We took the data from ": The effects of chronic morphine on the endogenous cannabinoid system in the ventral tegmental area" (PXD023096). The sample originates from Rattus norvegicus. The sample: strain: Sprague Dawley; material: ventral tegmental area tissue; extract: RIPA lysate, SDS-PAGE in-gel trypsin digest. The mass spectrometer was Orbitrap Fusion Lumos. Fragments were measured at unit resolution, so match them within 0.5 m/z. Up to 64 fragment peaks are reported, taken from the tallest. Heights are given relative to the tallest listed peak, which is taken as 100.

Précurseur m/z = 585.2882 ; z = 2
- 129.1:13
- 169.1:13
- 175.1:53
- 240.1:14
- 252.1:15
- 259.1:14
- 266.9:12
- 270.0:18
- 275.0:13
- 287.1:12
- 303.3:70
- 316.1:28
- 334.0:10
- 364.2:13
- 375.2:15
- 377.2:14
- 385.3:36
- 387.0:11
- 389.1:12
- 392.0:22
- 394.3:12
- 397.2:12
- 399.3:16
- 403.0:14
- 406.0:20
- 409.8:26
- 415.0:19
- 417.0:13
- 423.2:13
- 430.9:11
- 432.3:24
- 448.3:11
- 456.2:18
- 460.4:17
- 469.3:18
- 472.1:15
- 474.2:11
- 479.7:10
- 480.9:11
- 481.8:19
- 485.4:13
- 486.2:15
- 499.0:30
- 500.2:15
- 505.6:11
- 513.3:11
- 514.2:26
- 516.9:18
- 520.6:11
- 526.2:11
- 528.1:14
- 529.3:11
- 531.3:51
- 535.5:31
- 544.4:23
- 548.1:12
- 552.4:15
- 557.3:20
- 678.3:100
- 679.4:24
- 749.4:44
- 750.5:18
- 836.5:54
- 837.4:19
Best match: EGM(ox)SAFVEKR (confidence 99%)
Modified residues: oxidation on M3; Calculated monoisotopic mass: 1168.5547 Da; Bonds covered: 7 of 9; Protein match: Enoyl-CoA hydratase, mitochondrial (Echs1, P14604); Position in protein: 274-283; Protein's organism: Rattus norvegicus; Precursor neutral mass: 1168.562 Da; Residues the ladder does not order: E1-M3
Fragment annotation:
- 129.1:13 (?)
- 169.1:13 (b(2)-H2O)
- 175.1:53 (y(1))
- 240.1:14 (?)
- 252.1:15 (?)
- 259.1:14 (?)
- 266.9:12 (?)
- 270.0:18 (?)
- 275.0:13 (?)
- 287.1:12 (?)
- 303.3:70 (y(2))
- 316.1:28 (b(3)-H2O)
- 334.0:10 (b(3))
- 364.2:13 (?)
- 375.2:15 (y(6)^2)
- 377.2:14 (?)
- 385.3:36 (?)
- 387.0:11 (?)
- 389.1:12 (?)
- 392.0:22 (?)
- 394.3:12 (?)
- 397.2:12 (?)
- 399.3:16 (?)
- 403.0:14 (?)
- 406.0:20 (?)
- 409.8:26 (?)
- 415.0:19 (?)
- 417.0:13 (?)
- 423.2:13 (?)
- 430.9:11 (?)
- 432.3:24 (y(3))
- 448.3:11 (?)
- 456.2:18 (?)
- 460.4:17 (?)
- 469.3:18 (?)
- 472.1:15 (?)
- 474.2:11 (?)
- 479.7:10 (?)
- 480.9:11 (?)
- 481.8:19 (?)
- 485.4:13 (?)
- 486.2:15 (?)
- 499.0:30 (?)
- 500.2:15 (?)
- 505.6:11 (?)
- 513.3:11 (?)
- 514.2:26 (?)
- 516.9:18 (?)
- 520.6:11 (?)
- 526.2:11 (?)
- 528.1:14 (?)
- 529.3:11 (?)
- 531.3:51 (y(4))
- 535.5:31 (?)
- 544.4:23 (?)
- 548.1:12 (?)
- 552.4:15 (?)
- 557.3:20 (?)
- 678.3:100 (y(5))
- 679.4:24 (y(5) iso1)
- 749.4:44 (y(6))
- 750.5:18 (y(6) iso1)
- 836.5:54 (y(7))
- 837.4:19 (y(7) iso1)